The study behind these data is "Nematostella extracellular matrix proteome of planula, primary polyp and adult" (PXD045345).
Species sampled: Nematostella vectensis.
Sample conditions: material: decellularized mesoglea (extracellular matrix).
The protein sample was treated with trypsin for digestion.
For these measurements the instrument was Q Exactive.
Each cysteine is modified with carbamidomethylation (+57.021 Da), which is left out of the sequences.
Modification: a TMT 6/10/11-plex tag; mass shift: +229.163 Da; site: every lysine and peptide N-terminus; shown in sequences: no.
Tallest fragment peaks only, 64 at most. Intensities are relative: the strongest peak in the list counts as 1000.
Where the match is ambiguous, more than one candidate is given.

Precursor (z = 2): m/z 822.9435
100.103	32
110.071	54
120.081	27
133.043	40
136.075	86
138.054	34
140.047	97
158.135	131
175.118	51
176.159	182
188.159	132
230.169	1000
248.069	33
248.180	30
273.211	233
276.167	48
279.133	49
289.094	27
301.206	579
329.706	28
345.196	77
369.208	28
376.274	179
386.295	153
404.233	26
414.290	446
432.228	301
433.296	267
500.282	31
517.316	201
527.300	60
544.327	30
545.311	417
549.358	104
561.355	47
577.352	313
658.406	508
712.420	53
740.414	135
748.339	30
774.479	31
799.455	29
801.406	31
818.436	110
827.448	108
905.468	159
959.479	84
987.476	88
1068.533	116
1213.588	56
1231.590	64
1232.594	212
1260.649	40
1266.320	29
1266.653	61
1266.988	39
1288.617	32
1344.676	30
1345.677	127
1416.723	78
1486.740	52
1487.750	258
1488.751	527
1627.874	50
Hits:
1) ALYYSCPQGK	confident
Monoisotopic mass: 1643.8747 Da; Observed mass: 1643.872 Da; Order taken from the database: none
Assigned peaks: 376.274 [y(1)], 433.296 [y(2)], 561.355 [y(3)], 658.406 [y(4)], 818.436 [y(5)], 905.468 [y(6)], 1068.533 [y(7)], 1231.590 [y(8)], 1344.676 [y(9)], 301.206 [b(1)], 414.290 [b(2)], 577.352 [b(3)], 740.414 [b(4)], 827.448 [b(5)], 987.476 [b(6)], 544.327 [y(3)-NH3], 801.406 [y(5)-NH3], 1213.588 [y(8)-H2O], 273.211 [a(1)], 386.295 [a(2)], 549.358 [a(3)], 712.420 [a(4)], 799.455 [a(5)], 959.479 [a(6)], 248.069 [int SC], 133.043 [Imm-C(cam)], 136.075 [Imm-Y], 230.169 [whole tag]